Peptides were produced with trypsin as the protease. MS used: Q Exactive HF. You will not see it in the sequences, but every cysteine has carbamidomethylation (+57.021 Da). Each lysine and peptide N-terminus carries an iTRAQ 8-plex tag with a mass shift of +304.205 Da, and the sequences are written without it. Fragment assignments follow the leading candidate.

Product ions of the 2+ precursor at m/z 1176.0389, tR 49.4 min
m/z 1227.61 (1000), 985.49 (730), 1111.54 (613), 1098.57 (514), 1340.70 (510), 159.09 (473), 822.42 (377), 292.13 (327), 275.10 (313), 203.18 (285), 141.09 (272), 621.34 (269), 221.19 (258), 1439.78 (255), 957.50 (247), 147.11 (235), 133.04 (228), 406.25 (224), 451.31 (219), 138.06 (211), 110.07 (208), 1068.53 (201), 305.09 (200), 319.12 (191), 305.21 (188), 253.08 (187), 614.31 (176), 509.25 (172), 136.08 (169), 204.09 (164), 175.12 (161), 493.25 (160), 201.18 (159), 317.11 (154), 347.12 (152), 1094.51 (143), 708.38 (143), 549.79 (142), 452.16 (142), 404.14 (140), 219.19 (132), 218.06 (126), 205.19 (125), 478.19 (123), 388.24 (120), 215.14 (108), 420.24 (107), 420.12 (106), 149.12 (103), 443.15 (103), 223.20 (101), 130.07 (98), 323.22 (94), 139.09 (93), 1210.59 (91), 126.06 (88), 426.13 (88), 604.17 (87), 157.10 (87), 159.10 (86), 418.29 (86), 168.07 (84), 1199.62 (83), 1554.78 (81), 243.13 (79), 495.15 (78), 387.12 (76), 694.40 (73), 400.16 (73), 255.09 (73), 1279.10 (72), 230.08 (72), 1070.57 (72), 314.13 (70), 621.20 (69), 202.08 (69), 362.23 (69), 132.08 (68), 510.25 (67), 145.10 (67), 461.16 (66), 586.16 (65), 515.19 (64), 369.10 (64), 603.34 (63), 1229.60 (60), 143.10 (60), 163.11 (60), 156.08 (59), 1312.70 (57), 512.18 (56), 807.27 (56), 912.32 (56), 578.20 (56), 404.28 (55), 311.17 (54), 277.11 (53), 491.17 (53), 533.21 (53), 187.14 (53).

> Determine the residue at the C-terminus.
S, serine.

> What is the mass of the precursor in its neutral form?
It is 2350.063 Da, since (m/z − 1.00728) × 2 gives that value.

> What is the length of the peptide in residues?
18 residues in total.

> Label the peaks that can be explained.
292.13 y2 +WS; 452.16 y3 +C; 912.32 y8; 406.25 b1 +T; 621.34 b3 +SQ; 708.38 b4 +S; 822.42 b5 +N; 985.49 b6 +Y; 1098.57 b7 +I; 1227.61 b8 +E; 1340.70 b9 +I; 1439.78 b10 +V; 491.17 y4-H2O; 578.20 y5-H2O; 807.27 y7-H2O; 603.34 b3-H2O; 1210.59 b8-NH3; 957.50 a6; 1199.62 a8; 1312.70 a9; 305.09 int. SGC; 317.11 int. SND; 404.14 int. SNDS; 420.12 int. DSGC; 133.04 immonium C(cam); 136.08 immonium Y; 159.09 immonium W

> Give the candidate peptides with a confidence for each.
#1 TSQSNYIEIVSNDSGCWS (prob. 0.99)